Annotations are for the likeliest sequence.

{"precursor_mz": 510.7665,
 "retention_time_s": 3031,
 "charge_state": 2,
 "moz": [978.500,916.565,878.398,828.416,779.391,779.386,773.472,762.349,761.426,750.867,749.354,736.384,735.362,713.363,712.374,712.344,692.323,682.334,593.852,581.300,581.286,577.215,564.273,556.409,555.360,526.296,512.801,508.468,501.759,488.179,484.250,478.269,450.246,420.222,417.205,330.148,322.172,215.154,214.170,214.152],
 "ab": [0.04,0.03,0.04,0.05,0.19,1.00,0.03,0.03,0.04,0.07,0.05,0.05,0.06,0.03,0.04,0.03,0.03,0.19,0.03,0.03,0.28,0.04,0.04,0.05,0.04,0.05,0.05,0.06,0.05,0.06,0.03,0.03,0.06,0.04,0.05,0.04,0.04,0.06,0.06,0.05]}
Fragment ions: y3+ +FQR 450.246; y4+ +M 581.286; y5+ +T 682.334; y6+ +P 779.386; y6-NH3+ 762.349; b3-NH3+ 322.172; b7-H2O+ 828.416; a2+ 214.152; p-H2O++ 501.759; internal-PTM 330.148
What it could be:
- QLPTMFQR (confident, 99%)
Modifications: none
Monoisotopic mass: 1019.5222 Da
Precursor mass error: -3.7 ppm
Share of listed intensity explained: 55%
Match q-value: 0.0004
From protein: Glycosyltransferase family 9 (Fjoh_1046, A5FL36)
Residues: 124-131
Neutral mass: 1019.518 Da
Order not shown by the fragments: Q1-L2, F6-R8

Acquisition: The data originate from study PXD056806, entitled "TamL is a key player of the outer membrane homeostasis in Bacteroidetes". Organism: Flavobacterium johnsoniae. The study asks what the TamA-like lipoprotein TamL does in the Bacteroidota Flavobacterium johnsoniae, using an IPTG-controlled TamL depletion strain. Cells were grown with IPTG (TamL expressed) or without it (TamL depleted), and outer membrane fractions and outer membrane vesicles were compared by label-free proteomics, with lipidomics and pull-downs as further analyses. Sample details: medium: CYE medium. Enzyme: trypsin. The measurements were made on timsTOF Pro.